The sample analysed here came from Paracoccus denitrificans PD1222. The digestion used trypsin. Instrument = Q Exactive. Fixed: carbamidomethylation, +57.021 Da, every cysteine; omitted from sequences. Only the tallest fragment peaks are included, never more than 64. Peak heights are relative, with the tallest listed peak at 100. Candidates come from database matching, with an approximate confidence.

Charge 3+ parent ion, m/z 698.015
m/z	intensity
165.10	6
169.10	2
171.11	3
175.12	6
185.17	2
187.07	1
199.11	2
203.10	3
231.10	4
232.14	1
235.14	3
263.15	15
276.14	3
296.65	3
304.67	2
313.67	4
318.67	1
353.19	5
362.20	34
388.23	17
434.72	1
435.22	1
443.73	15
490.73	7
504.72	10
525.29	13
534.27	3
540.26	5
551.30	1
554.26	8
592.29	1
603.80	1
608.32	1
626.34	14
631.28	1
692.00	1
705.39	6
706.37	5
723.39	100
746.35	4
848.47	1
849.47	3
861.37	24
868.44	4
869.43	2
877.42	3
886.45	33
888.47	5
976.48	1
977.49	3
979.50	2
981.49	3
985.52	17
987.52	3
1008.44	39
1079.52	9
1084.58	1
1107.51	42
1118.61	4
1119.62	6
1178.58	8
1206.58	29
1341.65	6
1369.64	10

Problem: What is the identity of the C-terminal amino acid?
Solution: R, arginine.

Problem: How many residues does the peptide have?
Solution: The peptide has 18 residues.

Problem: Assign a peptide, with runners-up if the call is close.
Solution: TEFRPDDFVVYPTHGVGR
Certainty: 0.99

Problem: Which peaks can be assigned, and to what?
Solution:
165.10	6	?
169.10	2	?
171.11	3	internal PT-CO
175.12	6	y(1)
185.17	2	?
187.07	1	?
199.11	2	internal PT
203.10	3	a(2)
231.10	4	b(2)
232.14	1	y(2)
235.14	3	?
263.15	15	y(5)(2+)
276.14	3	?
296.65	3	?
304.67	2	y(6)-H2O(2+)
313.67	4	y(6)(2+)
318.67	1	?
353.19	5	y(7)-H2O(2+)
362.20	34	y(7)(2+)
388.23	17	y(4)
434.72	1	y(8)-H2O(2+)
435.22	1	y(8)-NH3(2+)
443.73	15	y(8)(2+)
490.73	7	?
504.72	10	b(8)(2+)
525.29	13	y(5)
534.27	3	b(4)
540.26	5	?
551.30	1	?
554.26	8	b(9)(2+)
592.29	1	?
603.80	1	b(10)(2+)
608.32	1	?
626.34	14	y(6)
631.28	1	?
692.00	1	?
705.39	6	y(7)-H2O
706.37	5	y(7)-NH3
723.39	100	y(7)
746.35	4	b(6)
848.47	1	?
849.47	3	?
861.37	24	b(7)
868.44	4	y(8)-H2O
869.43	2	y(8)-NH3
877.42	3	?
886.45	33	y(8)
888.47	5	?
976.48	1	?
977.49	3	?
979.50	2	?
981.49	3	?
985.52	17	y(9)
987.52	3	?
1008.44	39	b(8)
1079.52	9	a(9)
1084.58	1	?
1107.51	42	b(9)
1118.61	4	?
1119.62	6	?
1178.58	8	a(10)
1206.58	29	b(10)
1341.65	6	a(11)
1369.64	10	b(11)

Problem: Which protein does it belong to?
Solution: Transcriptional regulator, CarD family (Pden_1825, A1B328), residues 7 to 24.

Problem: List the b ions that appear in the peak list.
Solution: b2, b4, b6, b7, b8, b9, b10 and b11.

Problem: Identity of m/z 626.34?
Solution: The peak at m/z 626.34 belongs to y(6), i.e. the last 6 residues (THGVGR), charge 1+.

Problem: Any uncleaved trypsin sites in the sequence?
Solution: No.